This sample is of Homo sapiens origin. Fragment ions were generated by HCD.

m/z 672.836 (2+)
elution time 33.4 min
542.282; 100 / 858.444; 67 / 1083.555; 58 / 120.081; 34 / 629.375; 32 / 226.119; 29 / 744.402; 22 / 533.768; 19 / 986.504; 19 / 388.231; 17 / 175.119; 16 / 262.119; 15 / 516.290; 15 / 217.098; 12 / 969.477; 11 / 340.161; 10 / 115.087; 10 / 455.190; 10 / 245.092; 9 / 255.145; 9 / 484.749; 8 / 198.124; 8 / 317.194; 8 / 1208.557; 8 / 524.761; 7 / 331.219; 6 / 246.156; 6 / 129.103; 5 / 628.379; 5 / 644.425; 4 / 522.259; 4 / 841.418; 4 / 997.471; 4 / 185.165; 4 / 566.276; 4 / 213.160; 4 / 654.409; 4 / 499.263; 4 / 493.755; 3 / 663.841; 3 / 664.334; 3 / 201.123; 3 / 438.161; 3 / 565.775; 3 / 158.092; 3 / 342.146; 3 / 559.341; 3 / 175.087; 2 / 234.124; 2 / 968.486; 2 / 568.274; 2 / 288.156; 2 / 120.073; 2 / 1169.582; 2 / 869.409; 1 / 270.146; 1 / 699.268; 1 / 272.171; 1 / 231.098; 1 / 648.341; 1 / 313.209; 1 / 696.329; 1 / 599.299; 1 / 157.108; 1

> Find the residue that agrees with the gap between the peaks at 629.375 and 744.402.
The peaks are 115.027 apart, matching aspartate (D) with residue mass 115.027.

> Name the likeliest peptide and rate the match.
FNPQNDLQAAAR
Assignment confidence: 99%
Alternatives: -

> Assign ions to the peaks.
imm. F (120.081) | y1-H2O (157.108) | y1-NH3 (158.092) | y1 (175.119) | int. PQ-CO (198.124) | int. PQ (226.119) | a2 (234.124) | b2-NH3 (245.092) | y2 (246.156) | b2 (262.119) | y3 (317.194) | int. NPQ (340.161) | b3-NH3 (342.146) | y4 (388.231) | int. PQND (455.190) | y9-H2O^2 (484.749) | y9^2 (493.755) | y5-NH3 (499.263) | y5 (516.290) | y10-NH3^2 (533.768) | y10^2 (542.282) | int. PQNDL (568.274) | y11^2 (599.299) | y6 (629.375) | int. PQNDLQ (696.329) | b6-NH3 (699.268) | y7 (744.402) | y8-NH3 (841.418) | y8 (858.444) | y9-H2O (968.486) | y9-NH3 (969.477) | y9 (986.504) | y10 (1083.555)

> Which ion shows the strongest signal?
The identity of the m/z 542.282 peak is y10^2: the last 10 residues (PQNDLQAAAR), charge 2+.

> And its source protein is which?
Chromodomain-helicase-DNA-binding protein 1-like (CHD1L, Q86WJ1), residues 443 to 454.

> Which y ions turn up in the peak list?
y1, y2, y3, y4, y5, y6, y7, y8, y9, y10 and y11.

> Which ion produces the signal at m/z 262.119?
Assignment for m/z 262.119: b2, i.e. the first 2 residues (FN), charge 1+.